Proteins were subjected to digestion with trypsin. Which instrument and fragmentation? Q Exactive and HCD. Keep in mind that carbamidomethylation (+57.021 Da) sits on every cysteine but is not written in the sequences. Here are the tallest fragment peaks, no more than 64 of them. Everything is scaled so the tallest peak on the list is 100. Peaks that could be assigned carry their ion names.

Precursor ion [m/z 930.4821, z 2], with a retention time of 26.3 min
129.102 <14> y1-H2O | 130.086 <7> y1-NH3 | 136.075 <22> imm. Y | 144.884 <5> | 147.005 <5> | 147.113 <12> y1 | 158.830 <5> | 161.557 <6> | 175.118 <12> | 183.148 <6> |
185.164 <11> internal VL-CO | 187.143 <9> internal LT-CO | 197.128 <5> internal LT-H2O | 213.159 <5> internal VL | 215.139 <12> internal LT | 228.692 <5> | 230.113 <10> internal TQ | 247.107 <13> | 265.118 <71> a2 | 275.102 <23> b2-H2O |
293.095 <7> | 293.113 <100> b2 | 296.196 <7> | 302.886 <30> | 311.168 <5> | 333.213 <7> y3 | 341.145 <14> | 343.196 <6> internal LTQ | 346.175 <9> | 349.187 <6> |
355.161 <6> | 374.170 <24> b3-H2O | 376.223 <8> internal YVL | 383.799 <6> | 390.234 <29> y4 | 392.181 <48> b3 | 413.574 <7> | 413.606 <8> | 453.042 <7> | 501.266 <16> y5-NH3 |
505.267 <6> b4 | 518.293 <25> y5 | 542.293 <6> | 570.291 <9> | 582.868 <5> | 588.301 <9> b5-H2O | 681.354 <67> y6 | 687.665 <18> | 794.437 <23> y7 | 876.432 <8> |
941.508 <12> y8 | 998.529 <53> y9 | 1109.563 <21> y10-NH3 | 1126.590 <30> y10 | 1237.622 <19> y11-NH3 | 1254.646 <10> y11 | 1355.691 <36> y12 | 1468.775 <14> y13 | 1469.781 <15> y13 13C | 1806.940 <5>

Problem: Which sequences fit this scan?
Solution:
  EYVLTQQGFIYQGSVK (firm, 99%)

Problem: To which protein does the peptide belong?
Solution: Protein-glutamine gamma-glutamyltransferase 2 (Tgm2, P21981), residues 158 to 173.

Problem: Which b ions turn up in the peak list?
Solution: b2, b3 and b4.

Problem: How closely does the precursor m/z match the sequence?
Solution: theoretical_mz=930.4805; error=+1.7 ppm.